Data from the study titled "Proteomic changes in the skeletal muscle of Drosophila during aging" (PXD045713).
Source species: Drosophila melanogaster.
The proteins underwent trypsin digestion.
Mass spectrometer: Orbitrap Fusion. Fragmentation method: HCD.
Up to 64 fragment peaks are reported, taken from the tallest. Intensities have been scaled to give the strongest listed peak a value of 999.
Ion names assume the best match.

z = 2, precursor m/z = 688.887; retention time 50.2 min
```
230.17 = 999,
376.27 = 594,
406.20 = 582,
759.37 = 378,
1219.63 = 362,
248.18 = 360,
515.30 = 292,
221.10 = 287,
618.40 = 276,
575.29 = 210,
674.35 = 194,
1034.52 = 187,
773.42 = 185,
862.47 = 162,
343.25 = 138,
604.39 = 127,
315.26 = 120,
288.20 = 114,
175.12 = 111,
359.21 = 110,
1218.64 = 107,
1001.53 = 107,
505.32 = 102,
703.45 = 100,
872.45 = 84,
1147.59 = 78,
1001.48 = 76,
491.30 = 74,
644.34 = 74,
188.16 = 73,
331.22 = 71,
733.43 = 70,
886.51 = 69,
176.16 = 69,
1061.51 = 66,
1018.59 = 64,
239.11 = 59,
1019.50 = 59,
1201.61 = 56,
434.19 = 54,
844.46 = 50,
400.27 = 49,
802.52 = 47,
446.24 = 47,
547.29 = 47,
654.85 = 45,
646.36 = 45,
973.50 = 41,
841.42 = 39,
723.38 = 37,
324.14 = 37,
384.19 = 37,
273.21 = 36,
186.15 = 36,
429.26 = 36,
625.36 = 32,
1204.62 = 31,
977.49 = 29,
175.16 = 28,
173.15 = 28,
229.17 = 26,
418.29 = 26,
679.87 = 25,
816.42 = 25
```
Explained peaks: 376.27 y1; 505.32 y2; 618.40 y3; 733.43 y4; 862.47 y5; 977.49 y6; 1034.52 y7; 343.25 b1; 400.27 b2; 515.30 b3; 644.34 b4; 759.37 b5; 872.45 b6; 844.46 y5-H2O; 315.26 a1; 230.17 tag ion
First choice: [TMT6plex]-LGDEDLEK[TMT6plex] 99%
Formula: C54[13C]8H103N11[15N]2O21
Monoisotopic mass: 1375.7601 Da
Bond coverage: 7 of 7
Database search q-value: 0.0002
Organism: Drosophila melanogaster
Precursor neutral mass: 1375.759 Da
Order not shown by the fragments: none
Another precursor seems to contribute: [TMT6plex]-ESEVVLDK[TMT6plex], charge 2, m/z 688.91; its peaks: 446.24 b2; 491.30 y2; 575.29 b3; 604.39 y3; 674.35 b4; 703.45 y4; 773.42 b5; 802.52 y5; 886.51 b6; 1001.53 b7; 1018.59 y7